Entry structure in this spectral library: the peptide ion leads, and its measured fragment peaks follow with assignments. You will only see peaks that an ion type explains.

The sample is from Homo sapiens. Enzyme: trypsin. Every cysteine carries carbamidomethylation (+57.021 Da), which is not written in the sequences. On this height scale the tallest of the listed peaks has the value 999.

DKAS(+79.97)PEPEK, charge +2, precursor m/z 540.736
244.129 14 b(2)
373.210 165 y(3)
384.191 73 b(4)-H3PO4
482.167 39 b(4)
483.220 66 y(8)^2+
484.238 38 y(4)-H2O
502.254 16 y(4)
531.733 50 precursor-H2O^2+
532.219 22 precursor-NH3^2+
599.304 261 y(5)
610.284 79 b(6)-H3PO4
668.326 82 y(6)-H3PO4
708.260 77 b(6)
739.361 250 y(7)-H3PO4
748.292 31 y(6)-H2O
766.302 77 y(6)
836.380 64 b(8)-H3PO4
837.340 140 y(7)
934.355 16 b(8)
1080.463 999 precursor
P(correct): 0.99